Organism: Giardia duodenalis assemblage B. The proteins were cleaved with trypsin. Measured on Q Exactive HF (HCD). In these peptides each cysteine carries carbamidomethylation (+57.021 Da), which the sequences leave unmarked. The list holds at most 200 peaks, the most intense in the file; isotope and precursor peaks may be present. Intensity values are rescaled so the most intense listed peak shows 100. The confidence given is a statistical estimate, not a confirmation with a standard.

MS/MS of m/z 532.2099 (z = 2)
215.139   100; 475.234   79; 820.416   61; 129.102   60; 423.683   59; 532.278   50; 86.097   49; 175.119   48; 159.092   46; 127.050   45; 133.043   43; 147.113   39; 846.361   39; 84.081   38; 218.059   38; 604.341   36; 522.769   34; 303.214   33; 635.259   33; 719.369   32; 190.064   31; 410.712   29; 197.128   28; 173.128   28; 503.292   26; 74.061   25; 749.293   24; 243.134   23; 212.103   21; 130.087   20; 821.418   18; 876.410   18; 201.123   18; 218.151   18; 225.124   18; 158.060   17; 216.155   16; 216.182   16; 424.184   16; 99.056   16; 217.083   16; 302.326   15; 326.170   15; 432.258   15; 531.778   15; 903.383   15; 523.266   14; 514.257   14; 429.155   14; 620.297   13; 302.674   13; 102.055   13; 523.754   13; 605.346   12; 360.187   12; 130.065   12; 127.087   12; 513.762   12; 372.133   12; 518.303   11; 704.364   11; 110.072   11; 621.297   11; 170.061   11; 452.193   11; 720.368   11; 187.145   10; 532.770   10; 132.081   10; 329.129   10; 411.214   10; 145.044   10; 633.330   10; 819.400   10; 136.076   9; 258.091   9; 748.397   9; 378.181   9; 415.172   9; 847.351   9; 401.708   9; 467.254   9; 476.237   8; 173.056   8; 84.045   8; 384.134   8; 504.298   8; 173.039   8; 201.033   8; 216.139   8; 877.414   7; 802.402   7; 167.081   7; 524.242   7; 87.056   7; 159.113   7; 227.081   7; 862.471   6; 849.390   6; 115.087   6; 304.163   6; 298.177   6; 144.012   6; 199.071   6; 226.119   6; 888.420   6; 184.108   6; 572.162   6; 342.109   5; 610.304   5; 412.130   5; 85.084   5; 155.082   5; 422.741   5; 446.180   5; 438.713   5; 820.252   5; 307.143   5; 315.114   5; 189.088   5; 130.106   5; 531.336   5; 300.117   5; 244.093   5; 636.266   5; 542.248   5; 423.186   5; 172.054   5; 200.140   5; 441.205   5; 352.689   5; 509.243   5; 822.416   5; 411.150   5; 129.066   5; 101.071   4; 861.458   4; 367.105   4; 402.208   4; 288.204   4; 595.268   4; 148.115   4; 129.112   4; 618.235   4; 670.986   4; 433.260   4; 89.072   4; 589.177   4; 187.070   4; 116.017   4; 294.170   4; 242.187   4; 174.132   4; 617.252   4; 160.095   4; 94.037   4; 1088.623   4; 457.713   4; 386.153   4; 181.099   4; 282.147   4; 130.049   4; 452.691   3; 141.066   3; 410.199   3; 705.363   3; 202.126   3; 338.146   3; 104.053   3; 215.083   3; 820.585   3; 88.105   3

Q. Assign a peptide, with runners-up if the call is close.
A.
1. CGPNCPCAK (confidence 99%)

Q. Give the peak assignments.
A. 84.081 imm. K-NH3, 85.084 imm. K-NH3 isotope, 87.056 imm. N, 129.102 y1-H2O+, 130.087 y1-NH3+, 133.043 a1+, 147.113 y1+, 148.115 y1+ isotope, 190.064 a2+, 200.140 y2-H2O+, 201.123 y2-NH3+, 202.126 y2-NH3+ isotope, 218.059 b2+, 218.151 y2+, 315.114 b3+, 329.129 int. PCA, 372.133 int. PNC, 378.181 y3+, 412.130 b4-NH3+, 415.172 y7-NH3++, 423.683 y7++, 424.184 y7++ isotope, 429.155 b4+, 452.193 y8++, 452.691 y8++ isotope, 475.234 y4+, 476.237 y4+ isotope, 572.162 b5-NH3+, 618.235 y5-NH3+, 635.259 y5+, 636.266 y5+ isotope, 846.361 y7+, 903.383 y8+
Another precursor seems to contribute: ELTDTAEKR, charge 2, m/z 531.77; its peaks: 175.119 y1+, 243.134 b2+, 303.214 y2+, 432.258 y3+, 503.292 y4+, 604.341 y5+, 719.369 y6+, 820.416 y7+